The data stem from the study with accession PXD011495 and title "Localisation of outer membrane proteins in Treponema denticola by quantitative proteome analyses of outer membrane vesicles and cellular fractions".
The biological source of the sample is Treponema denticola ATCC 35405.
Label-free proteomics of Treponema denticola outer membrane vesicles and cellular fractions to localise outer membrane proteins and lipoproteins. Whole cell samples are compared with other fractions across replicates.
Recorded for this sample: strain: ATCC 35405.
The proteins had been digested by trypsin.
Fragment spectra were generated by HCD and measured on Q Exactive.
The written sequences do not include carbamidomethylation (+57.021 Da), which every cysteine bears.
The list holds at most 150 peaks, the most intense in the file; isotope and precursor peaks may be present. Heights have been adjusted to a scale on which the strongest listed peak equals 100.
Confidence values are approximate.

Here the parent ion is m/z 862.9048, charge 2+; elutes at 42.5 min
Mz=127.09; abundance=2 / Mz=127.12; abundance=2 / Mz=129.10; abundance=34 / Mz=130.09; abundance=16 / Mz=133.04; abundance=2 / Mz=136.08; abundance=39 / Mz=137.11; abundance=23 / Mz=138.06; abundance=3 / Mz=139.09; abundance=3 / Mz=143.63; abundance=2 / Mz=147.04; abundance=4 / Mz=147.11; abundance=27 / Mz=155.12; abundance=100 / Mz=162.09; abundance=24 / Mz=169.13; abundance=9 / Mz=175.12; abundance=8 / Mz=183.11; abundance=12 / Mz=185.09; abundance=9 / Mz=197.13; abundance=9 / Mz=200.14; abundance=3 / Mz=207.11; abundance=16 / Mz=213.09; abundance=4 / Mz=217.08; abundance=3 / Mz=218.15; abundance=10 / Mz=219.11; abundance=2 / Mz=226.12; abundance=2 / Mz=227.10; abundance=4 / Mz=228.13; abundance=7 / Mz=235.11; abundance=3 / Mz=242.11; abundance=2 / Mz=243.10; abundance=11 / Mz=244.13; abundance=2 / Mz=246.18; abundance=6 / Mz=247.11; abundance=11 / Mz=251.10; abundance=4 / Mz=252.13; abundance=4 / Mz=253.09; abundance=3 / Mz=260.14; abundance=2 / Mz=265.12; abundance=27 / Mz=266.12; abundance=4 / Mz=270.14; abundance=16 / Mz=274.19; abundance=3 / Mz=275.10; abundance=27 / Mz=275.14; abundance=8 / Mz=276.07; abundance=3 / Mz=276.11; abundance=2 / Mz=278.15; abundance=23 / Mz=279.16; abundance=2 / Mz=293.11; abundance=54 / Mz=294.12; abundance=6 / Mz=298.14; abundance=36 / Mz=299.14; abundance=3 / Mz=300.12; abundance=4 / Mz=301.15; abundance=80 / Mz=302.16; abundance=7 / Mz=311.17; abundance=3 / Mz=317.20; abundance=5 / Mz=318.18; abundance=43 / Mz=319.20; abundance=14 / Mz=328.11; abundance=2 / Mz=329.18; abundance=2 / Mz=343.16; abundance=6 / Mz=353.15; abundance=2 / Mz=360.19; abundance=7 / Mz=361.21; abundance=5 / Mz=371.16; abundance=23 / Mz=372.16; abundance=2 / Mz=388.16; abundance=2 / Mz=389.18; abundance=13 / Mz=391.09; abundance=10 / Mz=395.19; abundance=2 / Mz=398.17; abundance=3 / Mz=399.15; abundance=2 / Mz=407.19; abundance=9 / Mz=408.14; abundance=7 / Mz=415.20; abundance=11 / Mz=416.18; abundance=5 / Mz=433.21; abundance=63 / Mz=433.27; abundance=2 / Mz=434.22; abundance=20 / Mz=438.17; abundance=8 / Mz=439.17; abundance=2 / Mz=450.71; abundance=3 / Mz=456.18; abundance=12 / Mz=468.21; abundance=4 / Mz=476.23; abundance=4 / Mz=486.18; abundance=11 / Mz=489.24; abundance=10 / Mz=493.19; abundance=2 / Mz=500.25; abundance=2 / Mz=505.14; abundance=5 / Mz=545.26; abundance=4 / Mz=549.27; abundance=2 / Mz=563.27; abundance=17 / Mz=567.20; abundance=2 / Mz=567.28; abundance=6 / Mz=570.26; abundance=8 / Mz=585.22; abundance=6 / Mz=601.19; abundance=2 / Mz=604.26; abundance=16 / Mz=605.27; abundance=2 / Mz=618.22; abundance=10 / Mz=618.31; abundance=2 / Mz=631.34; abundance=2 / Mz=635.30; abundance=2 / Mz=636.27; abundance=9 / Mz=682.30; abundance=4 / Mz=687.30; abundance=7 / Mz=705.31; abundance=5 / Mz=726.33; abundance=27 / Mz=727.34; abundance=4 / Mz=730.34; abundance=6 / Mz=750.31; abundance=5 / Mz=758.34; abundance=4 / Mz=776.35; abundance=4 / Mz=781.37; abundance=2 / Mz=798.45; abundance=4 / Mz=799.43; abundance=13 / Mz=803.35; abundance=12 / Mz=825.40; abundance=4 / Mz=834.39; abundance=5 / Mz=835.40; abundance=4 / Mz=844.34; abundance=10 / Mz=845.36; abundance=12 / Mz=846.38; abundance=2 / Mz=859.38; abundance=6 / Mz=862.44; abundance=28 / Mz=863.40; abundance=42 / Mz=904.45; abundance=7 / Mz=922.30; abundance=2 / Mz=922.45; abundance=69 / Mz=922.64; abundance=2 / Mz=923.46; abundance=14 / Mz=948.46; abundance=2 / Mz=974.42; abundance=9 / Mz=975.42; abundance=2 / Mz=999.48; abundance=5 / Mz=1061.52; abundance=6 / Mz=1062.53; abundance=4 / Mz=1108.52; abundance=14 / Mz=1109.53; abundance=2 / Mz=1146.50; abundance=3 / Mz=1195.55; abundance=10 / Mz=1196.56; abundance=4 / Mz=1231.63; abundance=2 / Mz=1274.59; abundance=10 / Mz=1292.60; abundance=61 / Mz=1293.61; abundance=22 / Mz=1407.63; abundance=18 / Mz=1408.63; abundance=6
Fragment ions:
147.11	y1
218.15	y2
319.20	y3
434.22	y4
563.27	y5
726.33	y6
825.40	y7
922.45	y8
1108.52	y10
1195.55	y11
1292.60	y12
1407.63	y13
318.18	b2
433.21	b3
803.35	b7
450.71	b8^2+
999.48	b9
500.25	b9^2+
129.10	y1-H2O
130.09	y1-NH3
200.14	y2-H2O
545.26	y5-H2O
904.45	y8-H2O
1274.59	y12-H2O
301.15	b2-NH3
415.20	b3-H2O
416.18	b3-NH3
162.09	a1
169.13	PV-CO internal
185.09	PS internal
197.13	PV internal
213.09	DP internal
217.08	DT internal
227.10	EP internal
242.11	PSG internal
244.13	KD internal
265.12	YE-CO internal
275.10	YE-H2O internal
293.11	YE internal
300.12	DPS internal
360.19	PVY internal
371.16	PSGE internal
408.14	YED internal
567.28	PSGEPV internal
604.26	PVYED internal
705.31	PVYEDT internal
136.08	imm Y
266.12	YE-CO internal M+1
276.11	YE-H2O internal M+1
294.12	YE internal M+1
302.16	b2-NH3 M+1
372.16	PSGE internal M+1
605.27	PVYED internal M+1
727.34	y6 M+1
923.46	y8 M+1
1196.56	y11 M+1
1293.61	y12 M+1
1408.63	y13 M+1
Proposed sequence: (+26)-YKDPSGEPVYEDTAK
Confidence in the match: 75%
Observed mass: 1723.795 Da